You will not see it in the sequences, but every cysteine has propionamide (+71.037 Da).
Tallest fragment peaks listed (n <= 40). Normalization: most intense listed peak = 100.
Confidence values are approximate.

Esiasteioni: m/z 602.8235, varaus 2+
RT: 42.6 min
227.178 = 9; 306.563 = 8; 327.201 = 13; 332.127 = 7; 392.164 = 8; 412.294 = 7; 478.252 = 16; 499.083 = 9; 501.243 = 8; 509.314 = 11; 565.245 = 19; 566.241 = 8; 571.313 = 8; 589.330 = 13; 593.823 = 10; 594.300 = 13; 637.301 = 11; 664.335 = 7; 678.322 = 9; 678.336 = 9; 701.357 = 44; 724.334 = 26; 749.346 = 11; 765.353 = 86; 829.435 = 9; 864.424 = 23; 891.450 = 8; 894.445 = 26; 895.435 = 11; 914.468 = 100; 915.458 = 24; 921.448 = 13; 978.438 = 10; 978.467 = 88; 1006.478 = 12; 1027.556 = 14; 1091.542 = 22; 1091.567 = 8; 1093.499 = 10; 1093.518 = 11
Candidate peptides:
1. ILGGVSLNEM[+15.9949]R - almost certain
Modified residues: oxidation on M10
Elemental formula: C50H89N15O17S
Monoisotopic mass: 1203.6282 Da
Intensity explained: 64%
Cleavages seen: 7 of 10
Protein match: Syntaxin-binding protein 1 (STXBP1, P61764)
Taxon: Homo sapiens
Precursor neutral mass: 1203.632 Da
Peptide ends: one end was not made by the enzyme
Stretches of unproven order: N8-R11
Peaks accounted for:
- b(2), 227.18
- internal LGGV, 327.20
- y(4)-CH4SO, 501.24
- b(6)-H2O, 509.31
- y(4), 565.25
- prec-H2O++, 593.82
- prec-NH3++, 594.30
- y(5), 678.32
- y(6)-CH4SO, 701.36
- y(6), 765.35
- y(7), 864.42
- y(9)-CH4SO, 914.47
- y(8), 921.45
- y(9), 978.47
- y(10)-CH4SO, 1027.56
- y(10), 1091.54

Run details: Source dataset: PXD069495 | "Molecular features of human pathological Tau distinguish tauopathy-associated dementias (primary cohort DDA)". Sample organism: Homo sapiens. The sample: material: cerebral cortex; clinical group: chronic traumatic encephalopathy; extract: sarkosyl-insoluble fraction. Digest: trypsin. The measurements were made on timsTOF Pro.